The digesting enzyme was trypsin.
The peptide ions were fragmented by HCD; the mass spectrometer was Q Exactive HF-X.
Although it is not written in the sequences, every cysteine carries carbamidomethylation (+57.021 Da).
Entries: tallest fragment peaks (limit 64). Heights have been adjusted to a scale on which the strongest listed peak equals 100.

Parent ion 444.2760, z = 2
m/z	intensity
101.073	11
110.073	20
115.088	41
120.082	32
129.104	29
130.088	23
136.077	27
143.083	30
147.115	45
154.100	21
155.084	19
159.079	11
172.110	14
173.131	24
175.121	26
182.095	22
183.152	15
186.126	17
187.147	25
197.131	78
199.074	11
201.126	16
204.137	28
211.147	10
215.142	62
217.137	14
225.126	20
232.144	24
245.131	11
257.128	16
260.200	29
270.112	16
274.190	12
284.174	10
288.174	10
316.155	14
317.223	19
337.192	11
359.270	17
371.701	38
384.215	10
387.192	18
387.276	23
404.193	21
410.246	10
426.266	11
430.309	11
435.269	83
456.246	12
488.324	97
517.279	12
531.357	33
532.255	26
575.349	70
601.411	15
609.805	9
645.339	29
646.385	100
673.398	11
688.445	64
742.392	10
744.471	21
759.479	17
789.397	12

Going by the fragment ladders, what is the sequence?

At charge 2+, a precursor m/z of 444.2760 gives a neutral mass of 886.537 Da.

y ladder, starting at 19.018 for water plus a proton, read from the C-terminus:
y1 175.121: +156.103 = R
y2 274.190: +99.069 = V
y3 387.276: +113.086 = L/I
y4 488.324: +101.048 = T
y5 601.411: +113.087 = L/I
y6 688.445: +87.034 = S
y7 759.479: +71.034 = A
From the final y ion to the whole peptide (MH+): 128.07 = Q

The sequence assigned to this spectrum is QASITIVR, and its computed mass is 886.524 Da. Caveat: nothing in these steps tells L from I.

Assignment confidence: 0.99
Ion assignments:
y1+: 175.121
y2+: 274.190
y3+: 387.276
y4+: 488.324
y5+: 601.411
y6+: 688.445
y7+: 759.479
b2-H2O+: 182.095
b3-NH3+: 270.112
a1+: 101.073
a2+: 172.110
p-H2O++: 435.269
Likely interfering peptide: AANVTLIGK/2 at m/z 443.78, with b2+ 143.083, y1+ 147.115, y2+ 204.137, b3+ 257.128, y3+ 317.223, y4+ 430.309, y5+ 531.357, y7+ 744.471